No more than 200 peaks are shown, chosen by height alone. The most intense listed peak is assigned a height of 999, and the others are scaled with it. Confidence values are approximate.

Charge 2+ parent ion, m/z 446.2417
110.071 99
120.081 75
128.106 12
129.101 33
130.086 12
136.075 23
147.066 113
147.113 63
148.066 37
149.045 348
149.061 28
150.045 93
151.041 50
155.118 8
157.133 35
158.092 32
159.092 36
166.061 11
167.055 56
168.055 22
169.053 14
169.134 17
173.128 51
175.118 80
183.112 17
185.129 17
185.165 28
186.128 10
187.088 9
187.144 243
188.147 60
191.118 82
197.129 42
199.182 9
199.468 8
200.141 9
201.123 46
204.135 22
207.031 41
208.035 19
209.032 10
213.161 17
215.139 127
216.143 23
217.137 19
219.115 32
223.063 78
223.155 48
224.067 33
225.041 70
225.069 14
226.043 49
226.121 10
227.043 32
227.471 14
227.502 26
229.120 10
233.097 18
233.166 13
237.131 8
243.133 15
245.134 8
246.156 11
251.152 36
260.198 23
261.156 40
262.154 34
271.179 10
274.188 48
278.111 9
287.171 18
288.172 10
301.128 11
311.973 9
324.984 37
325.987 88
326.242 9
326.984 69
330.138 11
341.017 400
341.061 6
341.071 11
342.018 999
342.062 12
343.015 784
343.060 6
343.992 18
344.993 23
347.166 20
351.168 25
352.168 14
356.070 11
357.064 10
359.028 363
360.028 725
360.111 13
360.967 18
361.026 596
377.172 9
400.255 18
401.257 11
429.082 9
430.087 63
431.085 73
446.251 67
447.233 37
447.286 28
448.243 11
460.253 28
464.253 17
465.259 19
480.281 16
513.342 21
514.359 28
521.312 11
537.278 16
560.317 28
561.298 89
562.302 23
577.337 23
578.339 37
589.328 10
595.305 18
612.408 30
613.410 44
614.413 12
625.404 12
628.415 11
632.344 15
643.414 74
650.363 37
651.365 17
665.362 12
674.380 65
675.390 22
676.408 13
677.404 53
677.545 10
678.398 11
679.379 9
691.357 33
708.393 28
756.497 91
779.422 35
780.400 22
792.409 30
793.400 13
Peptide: VTMLWNK (very likely)
Monoisotopic mass: 890.4684 Da; Precursor mass error: +0.5 ppm; Intensity explained: 4%; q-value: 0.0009; Source protein: Eukaryotic translation initiation factor 2A (EIF2A, A0AAA9SB04); Species: Bos taurus; Precursor neutral mass: 890.469 Da
Identified fragments:
| m/z | ion |
|---|---|
| 147.113 | y(1) |
| 173.128 | a(2) |
| 201.123 | b(2) |
| 261.156 | y(2) |
| 159.092 | immonium W |
| 691.357 | y(5) |
| 129.101 | y(1)-H2O |
| 792.409 | y(6) |
| 560.317 | y(4) |
| 183.112 | b(2)-H2O |
| 130.086 | y(1)-NH3 |
Probable co-eluting peptide: TLVLLM(ox)GK/2 at m/z 445.77, with y(2) 204.135, b(2) 215.139, y(3) 351.168, y(4) 464.253, y(5) 577.337, y(6) 676.408

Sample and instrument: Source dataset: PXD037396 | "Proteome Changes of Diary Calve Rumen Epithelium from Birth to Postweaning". Sample source (organism): Bos taurus. Experimental condition: strain: Holstein; material: rumen epithelium. Protease used: trypsin. Instrument = Q Exactive HF; fragmentation = HCD.